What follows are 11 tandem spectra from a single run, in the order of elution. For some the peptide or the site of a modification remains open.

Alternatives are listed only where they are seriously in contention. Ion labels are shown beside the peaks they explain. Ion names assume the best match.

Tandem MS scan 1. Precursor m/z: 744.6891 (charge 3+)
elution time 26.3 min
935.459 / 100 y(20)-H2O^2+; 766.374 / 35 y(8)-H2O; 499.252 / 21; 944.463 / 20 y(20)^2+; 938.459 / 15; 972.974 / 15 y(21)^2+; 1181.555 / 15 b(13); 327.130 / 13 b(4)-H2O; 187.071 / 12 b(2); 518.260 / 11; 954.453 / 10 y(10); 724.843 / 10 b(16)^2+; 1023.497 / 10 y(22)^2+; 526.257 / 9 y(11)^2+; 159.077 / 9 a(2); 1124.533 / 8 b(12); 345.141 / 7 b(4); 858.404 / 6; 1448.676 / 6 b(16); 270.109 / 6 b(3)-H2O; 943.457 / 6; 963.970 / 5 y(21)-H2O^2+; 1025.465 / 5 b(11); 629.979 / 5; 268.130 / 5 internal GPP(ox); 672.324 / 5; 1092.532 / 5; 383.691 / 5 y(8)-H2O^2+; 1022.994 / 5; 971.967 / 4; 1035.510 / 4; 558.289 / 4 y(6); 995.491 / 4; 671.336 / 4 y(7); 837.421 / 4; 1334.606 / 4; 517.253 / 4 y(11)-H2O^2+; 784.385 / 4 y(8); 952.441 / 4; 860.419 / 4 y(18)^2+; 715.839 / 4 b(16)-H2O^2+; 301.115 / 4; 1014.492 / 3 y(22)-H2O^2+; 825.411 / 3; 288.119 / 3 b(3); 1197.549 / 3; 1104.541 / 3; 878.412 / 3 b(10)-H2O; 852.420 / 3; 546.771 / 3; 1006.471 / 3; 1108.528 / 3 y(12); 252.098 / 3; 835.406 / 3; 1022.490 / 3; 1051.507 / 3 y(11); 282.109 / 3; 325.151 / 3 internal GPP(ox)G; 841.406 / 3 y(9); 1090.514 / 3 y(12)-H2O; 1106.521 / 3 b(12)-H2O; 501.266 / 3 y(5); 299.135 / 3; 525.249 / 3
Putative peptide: GETGPAGRP(ox)GEVGPP(ox)GP(ox)P(ox)GPAGEK
Estimated confidence: 60%
Could also be: GETGPAGRP(ox)GEVGP(ox)PGP(ox)P(ox)GPAGEK (5%)
Same sequence; the site is what is uncertain.

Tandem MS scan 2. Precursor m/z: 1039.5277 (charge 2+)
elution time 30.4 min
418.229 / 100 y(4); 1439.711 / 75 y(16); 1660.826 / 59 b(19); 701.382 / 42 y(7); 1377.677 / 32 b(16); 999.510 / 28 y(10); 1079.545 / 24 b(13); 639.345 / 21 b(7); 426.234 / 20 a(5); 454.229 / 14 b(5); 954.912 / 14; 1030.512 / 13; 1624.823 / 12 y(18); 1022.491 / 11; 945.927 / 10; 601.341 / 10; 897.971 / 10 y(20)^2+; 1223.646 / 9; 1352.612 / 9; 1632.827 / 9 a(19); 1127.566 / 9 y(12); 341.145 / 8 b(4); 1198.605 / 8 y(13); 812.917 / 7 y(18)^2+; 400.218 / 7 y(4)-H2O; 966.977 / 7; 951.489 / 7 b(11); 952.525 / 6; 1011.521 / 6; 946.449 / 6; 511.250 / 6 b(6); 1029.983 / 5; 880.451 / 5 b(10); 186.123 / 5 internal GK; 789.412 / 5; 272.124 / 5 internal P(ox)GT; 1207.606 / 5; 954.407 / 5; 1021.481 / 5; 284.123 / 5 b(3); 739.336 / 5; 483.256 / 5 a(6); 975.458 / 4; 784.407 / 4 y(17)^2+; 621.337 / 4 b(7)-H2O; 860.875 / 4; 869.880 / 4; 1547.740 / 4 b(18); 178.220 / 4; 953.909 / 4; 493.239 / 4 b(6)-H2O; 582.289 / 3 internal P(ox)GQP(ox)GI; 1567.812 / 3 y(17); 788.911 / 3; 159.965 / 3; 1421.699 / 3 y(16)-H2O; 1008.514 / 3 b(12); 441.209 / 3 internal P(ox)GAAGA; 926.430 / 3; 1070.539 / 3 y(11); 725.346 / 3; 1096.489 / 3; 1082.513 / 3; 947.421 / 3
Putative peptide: GPEGIGKP(ox)GAAGAP(ox)GQP(ox)GIP(ox)GTK
Estimated confidence: 70%

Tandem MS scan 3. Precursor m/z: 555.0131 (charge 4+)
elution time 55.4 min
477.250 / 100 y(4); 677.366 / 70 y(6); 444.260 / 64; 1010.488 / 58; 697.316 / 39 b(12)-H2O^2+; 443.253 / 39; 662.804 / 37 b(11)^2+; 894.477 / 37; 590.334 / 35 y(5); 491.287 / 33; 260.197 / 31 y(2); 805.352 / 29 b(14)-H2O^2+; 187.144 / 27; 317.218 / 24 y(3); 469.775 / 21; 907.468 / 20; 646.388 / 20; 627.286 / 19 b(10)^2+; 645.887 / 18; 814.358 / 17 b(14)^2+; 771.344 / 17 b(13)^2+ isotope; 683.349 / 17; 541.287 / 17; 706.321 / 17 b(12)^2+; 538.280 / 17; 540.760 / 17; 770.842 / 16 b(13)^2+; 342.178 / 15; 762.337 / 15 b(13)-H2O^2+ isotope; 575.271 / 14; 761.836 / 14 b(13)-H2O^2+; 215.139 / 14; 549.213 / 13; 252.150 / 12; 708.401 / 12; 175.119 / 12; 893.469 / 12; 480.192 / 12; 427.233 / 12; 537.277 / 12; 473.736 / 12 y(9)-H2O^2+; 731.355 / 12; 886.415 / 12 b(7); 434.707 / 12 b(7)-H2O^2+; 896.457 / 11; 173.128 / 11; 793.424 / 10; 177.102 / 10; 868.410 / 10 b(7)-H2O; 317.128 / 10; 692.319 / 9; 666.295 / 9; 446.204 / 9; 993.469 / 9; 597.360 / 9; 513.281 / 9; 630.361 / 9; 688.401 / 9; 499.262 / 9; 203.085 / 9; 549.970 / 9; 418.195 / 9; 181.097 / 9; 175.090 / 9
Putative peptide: MP(ox)HVQ(deam)YIHTEASESLC(cam)GLK
Estimated confidence: 50%
Could also be: M(ox)PHVQ(deam)YIHTEASESLC(cam)GLK (40%)
Same sequence; the site is what is uncertain.

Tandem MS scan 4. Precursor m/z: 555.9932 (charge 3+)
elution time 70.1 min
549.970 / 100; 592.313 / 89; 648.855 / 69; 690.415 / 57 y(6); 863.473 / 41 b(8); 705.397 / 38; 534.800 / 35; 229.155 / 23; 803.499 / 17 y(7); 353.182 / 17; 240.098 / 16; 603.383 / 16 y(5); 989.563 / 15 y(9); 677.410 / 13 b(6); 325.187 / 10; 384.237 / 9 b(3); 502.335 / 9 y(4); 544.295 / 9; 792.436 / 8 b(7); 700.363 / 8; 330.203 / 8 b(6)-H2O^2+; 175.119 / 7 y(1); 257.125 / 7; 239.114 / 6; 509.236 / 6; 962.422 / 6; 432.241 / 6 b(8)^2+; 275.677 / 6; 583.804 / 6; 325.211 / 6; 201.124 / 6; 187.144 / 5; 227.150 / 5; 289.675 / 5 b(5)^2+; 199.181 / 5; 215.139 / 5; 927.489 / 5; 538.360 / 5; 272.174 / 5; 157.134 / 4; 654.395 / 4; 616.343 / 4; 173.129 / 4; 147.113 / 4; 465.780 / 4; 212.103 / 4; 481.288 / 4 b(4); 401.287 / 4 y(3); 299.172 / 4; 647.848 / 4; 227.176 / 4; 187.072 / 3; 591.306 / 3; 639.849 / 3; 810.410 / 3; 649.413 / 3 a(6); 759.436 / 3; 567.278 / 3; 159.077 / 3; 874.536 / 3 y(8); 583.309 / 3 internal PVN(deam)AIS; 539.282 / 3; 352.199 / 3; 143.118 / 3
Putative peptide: LRNPPVN(deam)AISTTLLR
Estimated confidence: 99%
Mods: deamidation on N7
Theoretical neutral mass: 1664.9574 Da
Precursor error: +0.2 ppm
Matched intensity: 29%
Bond coverage: 11 of 14

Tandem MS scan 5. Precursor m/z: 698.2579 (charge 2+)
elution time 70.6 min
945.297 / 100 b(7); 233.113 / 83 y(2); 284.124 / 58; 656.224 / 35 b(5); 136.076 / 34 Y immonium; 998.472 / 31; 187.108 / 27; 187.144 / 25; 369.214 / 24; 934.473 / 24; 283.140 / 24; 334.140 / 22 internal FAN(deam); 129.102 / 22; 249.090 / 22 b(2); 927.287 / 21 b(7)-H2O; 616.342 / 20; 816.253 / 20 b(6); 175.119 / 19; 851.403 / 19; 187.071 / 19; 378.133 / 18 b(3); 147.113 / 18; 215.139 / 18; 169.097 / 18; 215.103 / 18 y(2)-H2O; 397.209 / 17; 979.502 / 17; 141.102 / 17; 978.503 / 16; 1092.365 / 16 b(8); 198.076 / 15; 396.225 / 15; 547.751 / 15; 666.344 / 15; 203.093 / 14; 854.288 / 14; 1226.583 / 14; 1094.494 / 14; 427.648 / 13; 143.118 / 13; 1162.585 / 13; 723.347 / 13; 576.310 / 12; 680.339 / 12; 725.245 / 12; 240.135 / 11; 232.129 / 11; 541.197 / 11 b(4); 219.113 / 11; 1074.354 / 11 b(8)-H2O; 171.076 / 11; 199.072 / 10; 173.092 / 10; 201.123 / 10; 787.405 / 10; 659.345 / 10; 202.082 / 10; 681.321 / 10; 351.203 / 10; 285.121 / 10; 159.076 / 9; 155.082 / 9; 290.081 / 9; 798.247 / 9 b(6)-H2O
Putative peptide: M(ox)TEYDC(cam)EFAN(deam)V
Estimated confidence: 98%
Mods: oxidation on M1, carbamidomethylation on C6 and deamidation on N10
Theoretical neutral mass: 1394.5006 Da
Precursor error: +0.4 ppm
Matched intensity: 34%
Bond coverage: 8 of 10

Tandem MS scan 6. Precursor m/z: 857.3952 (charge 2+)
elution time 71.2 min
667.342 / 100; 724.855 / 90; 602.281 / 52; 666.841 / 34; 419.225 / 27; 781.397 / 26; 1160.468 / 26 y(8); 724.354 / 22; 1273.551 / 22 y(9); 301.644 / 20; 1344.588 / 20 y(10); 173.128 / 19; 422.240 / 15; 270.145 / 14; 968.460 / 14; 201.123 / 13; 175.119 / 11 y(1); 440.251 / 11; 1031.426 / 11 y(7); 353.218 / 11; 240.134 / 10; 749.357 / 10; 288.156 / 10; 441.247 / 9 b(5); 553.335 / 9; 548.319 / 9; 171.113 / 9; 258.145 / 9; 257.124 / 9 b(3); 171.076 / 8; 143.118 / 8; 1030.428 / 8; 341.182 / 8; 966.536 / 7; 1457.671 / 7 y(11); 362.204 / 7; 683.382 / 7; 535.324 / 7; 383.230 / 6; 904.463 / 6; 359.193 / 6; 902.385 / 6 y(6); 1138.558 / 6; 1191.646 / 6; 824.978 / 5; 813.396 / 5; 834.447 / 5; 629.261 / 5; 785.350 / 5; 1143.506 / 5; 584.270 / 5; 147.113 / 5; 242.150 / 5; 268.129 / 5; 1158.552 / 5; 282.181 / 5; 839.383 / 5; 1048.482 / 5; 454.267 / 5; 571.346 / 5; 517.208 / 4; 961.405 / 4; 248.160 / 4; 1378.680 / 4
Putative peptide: GAQLAIEEC(cam)QYQ(deam)FR
Estimated confidence: 50%
Could also be: GAQLAIEEC(cam)Q(deam)YQFR (45%)
Same sequence; the site is what is uncertain.

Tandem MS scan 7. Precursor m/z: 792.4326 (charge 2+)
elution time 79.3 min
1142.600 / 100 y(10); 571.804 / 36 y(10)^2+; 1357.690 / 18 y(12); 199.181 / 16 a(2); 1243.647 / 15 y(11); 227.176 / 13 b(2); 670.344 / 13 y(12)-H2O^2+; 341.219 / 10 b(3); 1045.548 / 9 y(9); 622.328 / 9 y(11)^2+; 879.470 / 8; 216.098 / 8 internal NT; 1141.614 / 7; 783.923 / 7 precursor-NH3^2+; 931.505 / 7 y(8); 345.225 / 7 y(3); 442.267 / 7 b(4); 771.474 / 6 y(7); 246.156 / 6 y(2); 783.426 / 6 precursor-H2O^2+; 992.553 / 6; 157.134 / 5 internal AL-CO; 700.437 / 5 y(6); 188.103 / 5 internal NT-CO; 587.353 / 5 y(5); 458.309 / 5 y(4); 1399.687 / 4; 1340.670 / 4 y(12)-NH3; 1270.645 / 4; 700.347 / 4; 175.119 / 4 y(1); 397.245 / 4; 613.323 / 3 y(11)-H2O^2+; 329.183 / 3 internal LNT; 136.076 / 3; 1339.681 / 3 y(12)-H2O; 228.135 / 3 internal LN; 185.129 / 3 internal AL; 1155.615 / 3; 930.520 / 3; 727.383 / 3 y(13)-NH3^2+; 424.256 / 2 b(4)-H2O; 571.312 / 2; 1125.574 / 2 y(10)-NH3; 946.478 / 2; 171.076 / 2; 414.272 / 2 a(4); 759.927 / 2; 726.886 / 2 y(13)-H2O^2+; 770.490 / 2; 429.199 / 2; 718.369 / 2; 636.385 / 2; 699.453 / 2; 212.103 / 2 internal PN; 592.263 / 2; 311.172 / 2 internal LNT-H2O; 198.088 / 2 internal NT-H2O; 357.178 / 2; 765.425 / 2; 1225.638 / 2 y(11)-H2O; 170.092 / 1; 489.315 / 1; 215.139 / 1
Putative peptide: ILNTPNC(cam)ALQ(deam)IVAR
Estimated confidence: 99%
Mods: carbamidomethylation on C7 and deamidation on Q10
Theoretical neutral mass: 1582.8501 Da
Precursor error: +0.3 ppm
Matched intensity: 83%
Bond coverage: 12 of 13

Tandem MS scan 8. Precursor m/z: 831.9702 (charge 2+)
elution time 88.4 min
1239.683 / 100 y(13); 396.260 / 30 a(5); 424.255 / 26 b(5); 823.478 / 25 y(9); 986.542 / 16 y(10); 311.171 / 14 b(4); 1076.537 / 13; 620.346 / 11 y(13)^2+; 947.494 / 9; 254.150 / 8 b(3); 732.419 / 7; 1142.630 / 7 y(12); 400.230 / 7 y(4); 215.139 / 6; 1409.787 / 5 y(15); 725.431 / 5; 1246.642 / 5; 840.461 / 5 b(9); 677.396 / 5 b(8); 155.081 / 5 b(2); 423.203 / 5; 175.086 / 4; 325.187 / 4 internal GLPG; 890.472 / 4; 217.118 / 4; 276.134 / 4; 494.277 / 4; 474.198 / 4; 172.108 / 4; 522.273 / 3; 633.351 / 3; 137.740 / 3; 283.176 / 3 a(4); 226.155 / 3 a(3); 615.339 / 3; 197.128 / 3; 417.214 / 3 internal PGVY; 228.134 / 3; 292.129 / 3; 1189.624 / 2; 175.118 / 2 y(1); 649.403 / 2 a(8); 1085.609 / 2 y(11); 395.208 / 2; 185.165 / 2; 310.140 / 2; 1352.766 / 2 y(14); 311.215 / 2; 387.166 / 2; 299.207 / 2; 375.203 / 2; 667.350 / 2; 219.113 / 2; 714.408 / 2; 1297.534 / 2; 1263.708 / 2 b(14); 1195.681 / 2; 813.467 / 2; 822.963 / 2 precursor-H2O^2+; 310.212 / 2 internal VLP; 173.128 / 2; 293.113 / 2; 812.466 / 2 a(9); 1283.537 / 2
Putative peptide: PGVGLPGVYPGGVLPGAR
Estimated confidence: 99%
Mods: none
Theoretical neutral mass: 1661.9253 Da
Precursor error: +0.3 ppm
Matched intensity: 69%
Bond coverage: 10 of 17
Cleavage: one end was not made by the enzyme

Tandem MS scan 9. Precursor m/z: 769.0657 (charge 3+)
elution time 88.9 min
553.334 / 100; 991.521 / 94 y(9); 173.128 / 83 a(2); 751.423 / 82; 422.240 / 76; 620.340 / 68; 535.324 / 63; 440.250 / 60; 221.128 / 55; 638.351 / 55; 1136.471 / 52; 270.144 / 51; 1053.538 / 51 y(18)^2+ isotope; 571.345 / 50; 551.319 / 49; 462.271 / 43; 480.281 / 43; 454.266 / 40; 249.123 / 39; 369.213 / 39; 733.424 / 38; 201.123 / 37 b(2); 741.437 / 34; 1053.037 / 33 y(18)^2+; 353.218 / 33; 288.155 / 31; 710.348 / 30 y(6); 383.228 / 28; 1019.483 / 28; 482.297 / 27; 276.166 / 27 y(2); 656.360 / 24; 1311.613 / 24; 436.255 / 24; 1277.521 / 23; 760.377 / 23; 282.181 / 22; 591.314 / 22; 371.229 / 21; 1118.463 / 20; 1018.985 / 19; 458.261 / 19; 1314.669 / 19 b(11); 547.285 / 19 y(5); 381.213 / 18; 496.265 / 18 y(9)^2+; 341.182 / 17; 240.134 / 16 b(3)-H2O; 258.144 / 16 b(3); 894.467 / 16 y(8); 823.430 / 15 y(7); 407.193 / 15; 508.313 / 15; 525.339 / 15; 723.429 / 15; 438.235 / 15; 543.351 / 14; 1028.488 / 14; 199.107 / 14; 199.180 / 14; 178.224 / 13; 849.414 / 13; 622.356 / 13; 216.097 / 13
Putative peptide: SLGQW(ox)LQEEKVPAIYGVDTR
Estimated confidence: 35%

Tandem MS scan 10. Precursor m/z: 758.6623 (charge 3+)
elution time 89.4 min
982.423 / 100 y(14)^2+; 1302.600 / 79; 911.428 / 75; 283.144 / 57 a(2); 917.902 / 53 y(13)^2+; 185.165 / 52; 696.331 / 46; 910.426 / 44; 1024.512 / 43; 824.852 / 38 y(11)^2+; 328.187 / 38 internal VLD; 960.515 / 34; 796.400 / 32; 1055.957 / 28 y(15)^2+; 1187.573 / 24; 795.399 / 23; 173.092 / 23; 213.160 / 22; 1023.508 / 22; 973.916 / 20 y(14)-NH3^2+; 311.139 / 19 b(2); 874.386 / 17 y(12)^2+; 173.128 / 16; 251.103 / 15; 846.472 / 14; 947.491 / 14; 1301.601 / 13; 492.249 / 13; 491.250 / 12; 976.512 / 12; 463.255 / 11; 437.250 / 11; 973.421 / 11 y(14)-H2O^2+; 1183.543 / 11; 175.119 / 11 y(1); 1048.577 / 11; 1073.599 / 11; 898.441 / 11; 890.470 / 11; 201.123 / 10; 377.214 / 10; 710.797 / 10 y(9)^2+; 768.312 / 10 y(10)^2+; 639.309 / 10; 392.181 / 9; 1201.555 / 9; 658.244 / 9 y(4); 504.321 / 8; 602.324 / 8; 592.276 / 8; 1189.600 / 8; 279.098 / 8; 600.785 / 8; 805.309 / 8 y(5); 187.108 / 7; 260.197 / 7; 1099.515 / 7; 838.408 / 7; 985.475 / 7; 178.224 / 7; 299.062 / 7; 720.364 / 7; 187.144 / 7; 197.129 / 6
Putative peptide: YFESVLDREW(ox)QFYC(cam)C(cam)R
Estimated confidence: 70%

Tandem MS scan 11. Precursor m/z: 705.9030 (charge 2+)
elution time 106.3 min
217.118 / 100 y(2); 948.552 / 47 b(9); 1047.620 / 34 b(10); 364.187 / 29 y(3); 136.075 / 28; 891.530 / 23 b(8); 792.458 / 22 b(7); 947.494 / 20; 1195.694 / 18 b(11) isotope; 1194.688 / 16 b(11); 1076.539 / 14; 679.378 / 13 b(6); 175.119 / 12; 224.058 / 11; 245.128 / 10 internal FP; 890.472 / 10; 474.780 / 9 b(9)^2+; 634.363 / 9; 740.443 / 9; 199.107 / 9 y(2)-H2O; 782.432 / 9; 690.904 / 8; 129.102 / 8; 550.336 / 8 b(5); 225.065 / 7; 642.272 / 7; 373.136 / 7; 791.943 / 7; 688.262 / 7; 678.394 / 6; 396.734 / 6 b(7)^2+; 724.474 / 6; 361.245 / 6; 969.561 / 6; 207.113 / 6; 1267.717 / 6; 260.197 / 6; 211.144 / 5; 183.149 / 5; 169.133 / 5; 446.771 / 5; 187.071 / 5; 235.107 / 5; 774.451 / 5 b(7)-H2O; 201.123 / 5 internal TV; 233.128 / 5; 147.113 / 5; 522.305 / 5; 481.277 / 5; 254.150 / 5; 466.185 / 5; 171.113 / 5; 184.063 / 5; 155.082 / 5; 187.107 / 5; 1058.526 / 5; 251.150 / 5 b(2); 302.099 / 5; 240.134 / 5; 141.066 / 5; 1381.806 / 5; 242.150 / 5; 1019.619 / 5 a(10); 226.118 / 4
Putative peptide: HITVVELVGVFPT
Estimated confidence: 99%
Mods: none
Theoretical neutral mass: 1409.7919 Da
Precursor error: -0.3 ppm
Matched intensity: 53%
Bond coverage: 8 of 12
Cleavage: one end was not made by the enzyme

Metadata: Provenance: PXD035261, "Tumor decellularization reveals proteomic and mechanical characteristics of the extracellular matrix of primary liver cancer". Sample organism: Homo sapiens. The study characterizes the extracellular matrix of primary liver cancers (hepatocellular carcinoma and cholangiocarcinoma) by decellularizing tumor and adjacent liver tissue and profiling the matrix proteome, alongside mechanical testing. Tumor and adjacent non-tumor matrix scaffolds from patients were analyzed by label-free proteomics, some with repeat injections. Protease used: trypsin. Data were collected with HCD fragmentation on Orbitrap Fusion Lumos.